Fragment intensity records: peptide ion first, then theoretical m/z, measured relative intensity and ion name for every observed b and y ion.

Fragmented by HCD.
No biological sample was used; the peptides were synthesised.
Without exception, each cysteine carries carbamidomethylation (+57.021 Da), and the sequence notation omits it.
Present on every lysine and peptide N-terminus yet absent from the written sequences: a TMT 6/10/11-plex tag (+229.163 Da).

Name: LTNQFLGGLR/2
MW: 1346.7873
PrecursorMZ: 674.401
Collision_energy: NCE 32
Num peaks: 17
175.119 100 y1
343.254 56 b1
345.224 4 y3
402.246 18 y4
444.302 26 b2
515.330 12 y5
558.345 12 b3
662.398 13 y6
686.403 48 b4
790.457 14 y7
833.472 48 b5
904.500 26 y8
946.556 37 b6
1003.577 18 b7
1005.548 80 y9
1060.599 45 b8
1173.683 51 b9

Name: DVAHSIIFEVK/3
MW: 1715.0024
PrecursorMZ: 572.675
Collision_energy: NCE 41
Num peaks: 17
326.684 78 b4 2+
345.197 11 b1
370.200 100 b5 2+
376.276 44 y1
426.742 9 b6 2+
444.266 20 b2
475.344 40 y2
483.285 2 b7 2+
515.303 99 b3
604.387 31 y3
652.362 12 b4
739.394 11 b5
751.455 46 y4
852.478 1 b6
864.539 19 y5
977.623 2 y6
1064.655 1 y7

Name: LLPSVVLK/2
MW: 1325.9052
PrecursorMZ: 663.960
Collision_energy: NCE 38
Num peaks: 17
343.254 100 b1
344.252 11 y4 2+
376.276 33 y1
436.294 2 y6 2+
456.338 89 b2
489.360 29 y2
492.836 2 y7 2+
553.391 1 b3
588.428 21 y3
640.423 6 b4
687.497 6 y4
739.492 10 b5
774.529 7 y5
838.560 10 b6
871.581 78 y6
951.644 5 b7
984.665 15 y7

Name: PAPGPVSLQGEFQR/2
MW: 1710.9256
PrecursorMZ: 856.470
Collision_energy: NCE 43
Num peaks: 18
175.119 55 y1
303.178 11 y2
327.223 16 b1
398.260 100 b2
450.246 32 y3
552.334 51 b4
579.289 4 y4
636.310 18 y5
649.387 4 b5
748.456 12 b6
764.369 11 y6
835.488 20 b7
877.453 8 y7
948.572 8 b8
964.485 11 y8
1160.606 8 y10
1217.627 5 y11
1314.680 16 y12

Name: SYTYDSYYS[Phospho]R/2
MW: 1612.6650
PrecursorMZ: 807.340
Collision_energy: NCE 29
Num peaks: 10
175.119 14 y1
317.202 22 b1
480.266 16 b2
581.313 15 b3
744.377 11 b4
755.276 5 y5
859.404 100 b5
946.436 23 b6
1109.499 19 b7
1272.562 4 b8